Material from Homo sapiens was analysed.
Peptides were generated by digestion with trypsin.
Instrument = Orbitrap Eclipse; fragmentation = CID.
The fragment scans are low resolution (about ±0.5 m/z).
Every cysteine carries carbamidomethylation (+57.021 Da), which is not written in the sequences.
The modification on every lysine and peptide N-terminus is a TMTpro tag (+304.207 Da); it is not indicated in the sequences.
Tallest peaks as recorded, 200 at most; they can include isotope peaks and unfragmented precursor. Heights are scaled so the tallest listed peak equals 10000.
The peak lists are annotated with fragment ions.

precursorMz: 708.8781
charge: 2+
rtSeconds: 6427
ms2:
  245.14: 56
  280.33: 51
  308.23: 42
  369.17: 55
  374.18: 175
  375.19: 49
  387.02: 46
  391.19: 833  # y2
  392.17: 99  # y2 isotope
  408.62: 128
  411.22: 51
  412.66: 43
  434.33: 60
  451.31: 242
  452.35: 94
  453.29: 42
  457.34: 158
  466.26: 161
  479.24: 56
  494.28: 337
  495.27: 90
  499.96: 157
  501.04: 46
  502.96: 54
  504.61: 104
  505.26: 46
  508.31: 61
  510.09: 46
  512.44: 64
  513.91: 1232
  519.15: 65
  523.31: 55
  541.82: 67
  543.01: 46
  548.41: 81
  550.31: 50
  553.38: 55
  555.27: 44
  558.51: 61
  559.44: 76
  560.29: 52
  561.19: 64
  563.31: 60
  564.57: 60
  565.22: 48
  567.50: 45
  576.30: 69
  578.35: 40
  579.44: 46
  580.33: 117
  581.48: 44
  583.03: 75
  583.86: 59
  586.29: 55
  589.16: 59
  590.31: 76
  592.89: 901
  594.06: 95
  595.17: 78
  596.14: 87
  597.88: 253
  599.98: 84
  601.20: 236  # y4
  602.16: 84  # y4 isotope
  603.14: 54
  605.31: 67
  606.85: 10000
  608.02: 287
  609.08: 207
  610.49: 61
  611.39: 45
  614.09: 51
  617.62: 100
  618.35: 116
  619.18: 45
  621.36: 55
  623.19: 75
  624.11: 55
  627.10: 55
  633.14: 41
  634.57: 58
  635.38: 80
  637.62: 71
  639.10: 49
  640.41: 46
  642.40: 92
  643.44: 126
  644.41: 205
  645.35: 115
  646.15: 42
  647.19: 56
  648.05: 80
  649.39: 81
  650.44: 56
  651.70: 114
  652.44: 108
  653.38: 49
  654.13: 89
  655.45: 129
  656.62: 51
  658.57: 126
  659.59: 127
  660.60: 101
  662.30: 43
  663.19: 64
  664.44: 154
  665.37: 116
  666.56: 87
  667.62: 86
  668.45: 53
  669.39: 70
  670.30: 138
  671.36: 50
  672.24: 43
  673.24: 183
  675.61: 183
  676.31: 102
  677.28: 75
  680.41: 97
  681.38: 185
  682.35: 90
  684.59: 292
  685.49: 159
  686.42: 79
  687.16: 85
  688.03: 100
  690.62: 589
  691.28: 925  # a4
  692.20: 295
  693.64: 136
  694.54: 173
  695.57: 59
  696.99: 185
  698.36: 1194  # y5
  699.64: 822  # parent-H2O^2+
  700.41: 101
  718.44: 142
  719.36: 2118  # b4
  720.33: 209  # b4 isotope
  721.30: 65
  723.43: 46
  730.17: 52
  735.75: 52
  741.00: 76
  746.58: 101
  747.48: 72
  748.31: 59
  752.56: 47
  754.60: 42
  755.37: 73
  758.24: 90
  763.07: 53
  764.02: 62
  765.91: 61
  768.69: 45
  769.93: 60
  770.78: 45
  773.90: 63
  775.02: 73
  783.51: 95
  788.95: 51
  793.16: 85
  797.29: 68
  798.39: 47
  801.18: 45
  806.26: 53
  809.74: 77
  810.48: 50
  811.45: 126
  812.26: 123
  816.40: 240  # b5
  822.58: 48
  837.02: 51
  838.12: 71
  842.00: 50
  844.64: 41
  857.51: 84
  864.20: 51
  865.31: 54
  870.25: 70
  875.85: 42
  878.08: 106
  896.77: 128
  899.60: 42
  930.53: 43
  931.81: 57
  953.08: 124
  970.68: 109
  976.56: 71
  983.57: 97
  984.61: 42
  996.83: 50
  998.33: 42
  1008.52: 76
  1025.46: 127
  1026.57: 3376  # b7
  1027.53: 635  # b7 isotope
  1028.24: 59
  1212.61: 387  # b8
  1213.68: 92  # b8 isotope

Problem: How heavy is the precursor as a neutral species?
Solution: Take the m/z, subtract 1.00728, multiply what remains by 2, and you get 1415.742 Da.

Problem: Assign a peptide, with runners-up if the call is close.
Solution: {"EGDLPPLWW": "99%"}

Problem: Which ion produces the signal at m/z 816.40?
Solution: The identity of the m/z 816.40 peak is b5: the first 5 residues (EGDLP), charge 1+.

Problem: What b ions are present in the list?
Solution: b4, b5, b7 and b8.

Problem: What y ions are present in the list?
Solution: y2, y4 and y5.

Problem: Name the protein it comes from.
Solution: NADH dehydrogenase [ubiquinone] 1 beta subcomplex subunit 9 (NDUFB9, Q9Y6M9), residues 160 to 168.